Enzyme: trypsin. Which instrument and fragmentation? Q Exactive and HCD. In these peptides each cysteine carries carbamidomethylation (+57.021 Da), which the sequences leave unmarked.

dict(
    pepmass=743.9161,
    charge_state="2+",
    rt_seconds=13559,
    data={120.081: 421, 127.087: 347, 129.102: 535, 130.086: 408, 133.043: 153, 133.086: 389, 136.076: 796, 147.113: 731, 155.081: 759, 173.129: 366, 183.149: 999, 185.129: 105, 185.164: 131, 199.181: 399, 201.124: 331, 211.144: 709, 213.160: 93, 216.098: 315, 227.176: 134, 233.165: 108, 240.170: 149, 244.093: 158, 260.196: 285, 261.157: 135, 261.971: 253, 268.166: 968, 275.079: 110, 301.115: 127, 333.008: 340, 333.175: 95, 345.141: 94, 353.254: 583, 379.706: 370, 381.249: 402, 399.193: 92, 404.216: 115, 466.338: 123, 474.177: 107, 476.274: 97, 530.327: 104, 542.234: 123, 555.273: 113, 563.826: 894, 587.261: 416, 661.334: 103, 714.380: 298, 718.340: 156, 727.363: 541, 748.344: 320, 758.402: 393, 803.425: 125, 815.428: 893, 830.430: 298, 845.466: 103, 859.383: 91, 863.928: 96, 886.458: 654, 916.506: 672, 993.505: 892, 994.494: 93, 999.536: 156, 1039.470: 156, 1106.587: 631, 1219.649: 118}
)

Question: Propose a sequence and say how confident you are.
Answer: {"GPLIIYNADNGIVK": 0.99}

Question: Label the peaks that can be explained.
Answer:
* 147.113 = y1
* 530.327 = y5
* 830.430 = y8
* 993.505 = y9
* 1106.587 = y10
* 1219.649 = y11
* 155.081 = b2
* 268.166 = b3
* 381.249 = b4
* 129.102 = y1-H2O
* 130.086 = y1-NH3
* 127.087 = a2
* 240.170 = a3
* 353.254 = a4
* 301.115 = NAD internal
* 136.076 = immonium Y

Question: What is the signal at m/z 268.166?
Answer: Peak m/z 268.166 -> b3: the first 3 residues (GPL), charge 1+.

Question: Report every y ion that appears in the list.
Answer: y1, y5, y8, y9, y10 and y11.

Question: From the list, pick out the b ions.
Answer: b2, b3 and b4.

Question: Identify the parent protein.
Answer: Large ribosomal subunit protein uL4 C-terminal domain-containing protein (TRIADDRAFT_63312, B3RZ62, Trichoplax adhaerens), residues 183 to 196.